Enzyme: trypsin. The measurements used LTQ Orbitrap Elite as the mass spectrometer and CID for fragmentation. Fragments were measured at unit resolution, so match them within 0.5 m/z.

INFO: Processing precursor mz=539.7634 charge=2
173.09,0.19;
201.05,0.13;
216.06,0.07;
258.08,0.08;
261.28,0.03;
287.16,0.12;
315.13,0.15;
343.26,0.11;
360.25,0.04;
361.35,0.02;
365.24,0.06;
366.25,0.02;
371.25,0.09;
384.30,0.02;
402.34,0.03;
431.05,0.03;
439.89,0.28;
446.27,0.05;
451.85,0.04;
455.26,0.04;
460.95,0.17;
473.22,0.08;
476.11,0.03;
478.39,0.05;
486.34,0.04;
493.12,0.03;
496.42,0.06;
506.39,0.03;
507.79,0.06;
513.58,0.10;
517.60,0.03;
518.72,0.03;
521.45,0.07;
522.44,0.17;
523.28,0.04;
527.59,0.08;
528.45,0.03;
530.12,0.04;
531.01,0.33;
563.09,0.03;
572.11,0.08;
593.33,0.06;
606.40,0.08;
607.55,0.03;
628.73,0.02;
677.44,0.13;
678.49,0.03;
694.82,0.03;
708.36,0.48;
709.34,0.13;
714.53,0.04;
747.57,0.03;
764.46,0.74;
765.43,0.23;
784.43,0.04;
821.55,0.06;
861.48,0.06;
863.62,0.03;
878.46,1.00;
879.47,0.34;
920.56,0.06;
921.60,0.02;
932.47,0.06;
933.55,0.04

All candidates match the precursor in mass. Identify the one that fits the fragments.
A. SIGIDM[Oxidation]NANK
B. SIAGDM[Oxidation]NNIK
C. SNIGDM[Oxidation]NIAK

Answer: A (SIGIDM[Oxidation]NANK). Match counts for b and y ions: 14 for A, 5 for B and 5 for C.

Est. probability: 0.99
Fragment annotation: 261.28 is y2 | 446.27 is y4 | 593.33 is y5 | 708.36 is y6 | 821.55 is y7 | 878.46 is y8 | 439.89 is y8^2 | 201.05 is b2 | 258.08 is b3 | 371.25 is b4 | 486.34 is b5 | 932.47 is b9 | 315.13 is y3-17 | 861.48 is y8-17 | 173.09 is a2 | 343.26 is a4 | 531.01 is precursor-18^2 | 709.34 is y6 M+1 | 879.47 is y8 M+1 | 933.55 is b9 M+1